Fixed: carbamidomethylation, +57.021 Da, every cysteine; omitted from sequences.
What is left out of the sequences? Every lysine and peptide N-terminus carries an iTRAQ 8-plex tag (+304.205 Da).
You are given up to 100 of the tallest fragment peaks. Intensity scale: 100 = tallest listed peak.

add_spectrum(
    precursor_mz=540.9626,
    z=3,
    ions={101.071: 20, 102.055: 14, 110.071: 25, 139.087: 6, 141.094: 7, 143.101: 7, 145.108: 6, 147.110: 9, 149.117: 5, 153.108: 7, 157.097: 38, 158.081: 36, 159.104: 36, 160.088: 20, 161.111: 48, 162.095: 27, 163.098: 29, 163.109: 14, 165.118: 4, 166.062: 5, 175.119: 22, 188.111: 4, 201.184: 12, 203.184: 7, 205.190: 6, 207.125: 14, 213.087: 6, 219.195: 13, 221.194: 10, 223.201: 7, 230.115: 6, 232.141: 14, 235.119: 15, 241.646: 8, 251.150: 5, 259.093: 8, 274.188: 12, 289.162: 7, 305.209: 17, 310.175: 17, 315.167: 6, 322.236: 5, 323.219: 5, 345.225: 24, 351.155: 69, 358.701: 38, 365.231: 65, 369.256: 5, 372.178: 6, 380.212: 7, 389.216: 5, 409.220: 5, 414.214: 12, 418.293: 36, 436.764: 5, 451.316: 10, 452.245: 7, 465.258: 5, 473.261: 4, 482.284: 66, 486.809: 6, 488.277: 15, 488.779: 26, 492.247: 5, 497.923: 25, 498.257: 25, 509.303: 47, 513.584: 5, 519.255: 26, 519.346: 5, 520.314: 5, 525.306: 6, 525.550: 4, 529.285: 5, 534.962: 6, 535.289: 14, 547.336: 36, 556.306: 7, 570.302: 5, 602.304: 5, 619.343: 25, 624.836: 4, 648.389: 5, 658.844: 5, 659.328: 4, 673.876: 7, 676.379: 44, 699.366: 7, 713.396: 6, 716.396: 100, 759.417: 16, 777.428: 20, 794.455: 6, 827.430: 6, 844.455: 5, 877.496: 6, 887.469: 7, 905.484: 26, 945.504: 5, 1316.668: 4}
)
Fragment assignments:
y1 +R	175.119
y2 +G	232.141
y3 +L	345.225
y4 +H	482.284
y4²⁺	241.646
y5 +H	619.343
y5²⁺	310.175
y6 +P	716.396
y6²⁺	358.701
y7 +Q	844.455
y8 +T	945.504
y8²⁺	473.261
y10²⁺ +EE	602.304
b1 +L	418.293
b2 +E	547.336
b3 +E	676.379
b4 +T	777.428
b5 +Q	905.484
b7²⁺ +PH	570.302
y4-NH3	465.258
y6-NH3	699.366
y7-NH3	827.430
y7-NH3²⁺	414.214
b4-H2O	759.417
b5-H2O	887.469
a2	519.346
a3	648.389
a5	877.496
precursor-H2O³⁺	534.962
precursor-NH3³⁺	535.289
internal PHH	372.178
immonium Q	101.071
immonium E	102.055
immonium H	110.071
Match: LEETQPHHLGR - 0.99
Mods: only the fixed ones
Formula: C63[13C]7H113N22[15N]O21
Mass error: -1.7 ppm
Intensity explained: 42%
Bond coverage: 10 of 10
From protein: Mitochondria-targeted chaperonin (CPN60_1, B7FQ72)
Position in protein: 333-343
Observed mass: 1619.866 Da

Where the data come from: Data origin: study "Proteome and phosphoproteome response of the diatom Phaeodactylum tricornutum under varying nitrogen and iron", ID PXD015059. Sample species: Phaeodactylum tricornutum. Sample conditions: material: cells. Proteolysis: trypsin. MS used: LTQ Orbitrap Velos.